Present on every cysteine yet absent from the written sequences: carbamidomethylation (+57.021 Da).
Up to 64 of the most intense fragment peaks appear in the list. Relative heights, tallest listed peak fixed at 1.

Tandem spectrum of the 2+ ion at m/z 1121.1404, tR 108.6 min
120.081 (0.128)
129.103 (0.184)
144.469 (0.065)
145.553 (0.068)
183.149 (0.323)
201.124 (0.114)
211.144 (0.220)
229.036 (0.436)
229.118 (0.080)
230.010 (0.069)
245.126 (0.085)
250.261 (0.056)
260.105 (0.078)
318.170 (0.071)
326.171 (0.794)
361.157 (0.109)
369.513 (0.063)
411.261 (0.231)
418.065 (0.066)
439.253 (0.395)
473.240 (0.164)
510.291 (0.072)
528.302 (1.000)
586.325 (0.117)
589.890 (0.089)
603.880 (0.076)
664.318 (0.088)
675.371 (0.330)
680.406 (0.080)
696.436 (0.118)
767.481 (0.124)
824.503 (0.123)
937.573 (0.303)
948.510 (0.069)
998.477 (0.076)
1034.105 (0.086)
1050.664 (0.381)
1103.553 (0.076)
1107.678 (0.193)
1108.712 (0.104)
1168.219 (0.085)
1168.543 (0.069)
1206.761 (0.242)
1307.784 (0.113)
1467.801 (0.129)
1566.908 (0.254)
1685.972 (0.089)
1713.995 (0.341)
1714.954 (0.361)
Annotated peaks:
528.302,y5
326.171,int(PID)
439.253,int(PIDL)
1050.664,b11
1713.995,b17
675.371,y6
183.149,int(PI-CO)
937.573,b10
1566.908,b16
1206.761,b13
211.144,int(PI)
1107.678,b12
473.240,int(FPID)
120.081,F immonium
767.481,b8
824.503,b9
696.436,b7
201.124,int(VT)
1307.784,b14
1685.972,a17
245.126,int(FP)
229.118,int(ID)
260.105,int(CV)
603.880,b13++
510.291,y5-H2O
318.170,y3
Call: KLINGGIAGLIGVTCVFPIDLA
Probability: 0.99
Error: +2.7 ppm
Intensity explained: 69%
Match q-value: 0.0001
Protein: Mitochondrial glutamate carrier 1 (SLC25A22, Q9H936)
Species: Homo sapiens

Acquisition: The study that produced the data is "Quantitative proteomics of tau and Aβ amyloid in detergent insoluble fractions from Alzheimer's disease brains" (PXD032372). The origin of the sample is Homo sapiens. Sample conditions: material: frontal cortex; clinical group: Alzheimer's disease. Protein digestion was performed with Lys-N. MS2 spectra: HCD, acquired on Orbitrap Eclipse.